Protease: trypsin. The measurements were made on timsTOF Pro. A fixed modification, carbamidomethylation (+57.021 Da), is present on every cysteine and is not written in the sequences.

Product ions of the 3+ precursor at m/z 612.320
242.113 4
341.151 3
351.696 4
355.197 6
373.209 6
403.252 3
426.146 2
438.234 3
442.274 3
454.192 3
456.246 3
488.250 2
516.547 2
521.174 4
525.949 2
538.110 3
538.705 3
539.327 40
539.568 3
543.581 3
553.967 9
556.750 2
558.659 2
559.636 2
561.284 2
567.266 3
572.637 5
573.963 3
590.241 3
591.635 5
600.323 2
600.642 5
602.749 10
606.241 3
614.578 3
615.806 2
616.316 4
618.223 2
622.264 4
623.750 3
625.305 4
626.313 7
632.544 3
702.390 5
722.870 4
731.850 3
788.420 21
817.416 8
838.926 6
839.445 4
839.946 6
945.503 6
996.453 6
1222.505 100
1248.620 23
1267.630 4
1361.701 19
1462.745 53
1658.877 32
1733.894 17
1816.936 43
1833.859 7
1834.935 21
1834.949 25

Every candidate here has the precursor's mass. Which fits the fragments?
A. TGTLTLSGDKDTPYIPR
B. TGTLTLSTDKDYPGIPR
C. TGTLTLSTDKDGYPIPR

TGTLTLSTDKDYPGIPR, option B. b and y ions matched to peaks: 6 for A, 12 for B and 10 for C.

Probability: 0.99
Peak identities:
| m/z | ion |
|---|---|
| 242.113 | b3-H2O |
| 351.696 | y6 2+ |
| 355.197 | b4-H2O |
| 373.209 | b4 |
| 442.274 | y4 |
| 456.246 | b5-H2O |
| 525.949 | y14 3+ |
| 539.327 | y5 |
| 615.806 | y11-H2O 2+ |
| 702.390 | y6 |
| 722.870 | y13-H2O 2+ |
| 788.420 | y14 2+ |
| 817.416 | y7 |
| 945.503 | y8 |
| 1248.620 | y11 |
| 1361.701 | y12 |
| 1462.745 | y13 |
| 1658.877 | y15-H2O |
| 1733.894 | y16 |
| 1834.949 | p |